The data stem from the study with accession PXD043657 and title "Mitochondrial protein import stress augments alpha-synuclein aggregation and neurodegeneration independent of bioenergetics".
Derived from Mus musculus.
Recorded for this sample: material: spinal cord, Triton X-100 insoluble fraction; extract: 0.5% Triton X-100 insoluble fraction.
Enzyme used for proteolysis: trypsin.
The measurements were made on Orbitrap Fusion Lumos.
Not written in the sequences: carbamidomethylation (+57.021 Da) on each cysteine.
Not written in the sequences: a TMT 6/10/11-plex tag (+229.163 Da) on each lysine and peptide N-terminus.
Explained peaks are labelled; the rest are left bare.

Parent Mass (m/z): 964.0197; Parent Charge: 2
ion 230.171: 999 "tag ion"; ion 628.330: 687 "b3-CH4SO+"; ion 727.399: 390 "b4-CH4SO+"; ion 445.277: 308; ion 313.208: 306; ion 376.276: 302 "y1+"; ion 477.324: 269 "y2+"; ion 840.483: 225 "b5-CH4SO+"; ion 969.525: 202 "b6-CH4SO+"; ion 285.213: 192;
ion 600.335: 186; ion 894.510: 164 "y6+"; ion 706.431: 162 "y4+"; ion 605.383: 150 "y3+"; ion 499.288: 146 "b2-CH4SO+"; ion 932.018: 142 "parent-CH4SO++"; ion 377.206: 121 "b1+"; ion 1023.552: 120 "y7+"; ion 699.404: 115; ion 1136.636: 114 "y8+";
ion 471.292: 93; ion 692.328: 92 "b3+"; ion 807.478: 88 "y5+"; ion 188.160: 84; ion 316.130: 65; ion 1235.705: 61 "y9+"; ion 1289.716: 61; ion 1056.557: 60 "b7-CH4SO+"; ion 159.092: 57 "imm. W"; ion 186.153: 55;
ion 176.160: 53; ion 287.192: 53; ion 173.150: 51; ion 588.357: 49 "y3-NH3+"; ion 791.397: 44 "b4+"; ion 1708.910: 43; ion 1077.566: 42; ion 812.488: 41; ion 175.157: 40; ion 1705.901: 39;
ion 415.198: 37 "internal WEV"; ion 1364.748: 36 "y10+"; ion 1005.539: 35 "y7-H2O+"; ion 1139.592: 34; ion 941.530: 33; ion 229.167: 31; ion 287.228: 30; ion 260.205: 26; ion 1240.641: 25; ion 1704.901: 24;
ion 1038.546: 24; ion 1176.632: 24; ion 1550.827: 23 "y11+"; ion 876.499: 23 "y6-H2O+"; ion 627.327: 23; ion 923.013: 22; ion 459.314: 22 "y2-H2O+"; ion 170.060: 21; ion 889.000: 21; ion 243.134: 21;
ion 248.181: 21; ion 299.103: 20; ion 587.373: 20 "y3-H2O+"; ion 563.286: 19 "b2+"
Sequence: M(+15.99)WEVLESTTQTK (confidence 99%)
Modifications: oxidation on M1 | Molecular formula: C79[13C]8H141N17[15N]2O27S | Monoisotopic mass: 1926.0174 Da | Precursor error: +3.9 ppm | Intensity explained: 69% | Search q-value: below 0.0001 | Protein match: Spectrin beta chain, non-erythrocytic 1 (Sptbn1, Q62261) | Residues: 1361-1372 | Observed mass: 1926.025 Da | Order not fixed by the main ion series: none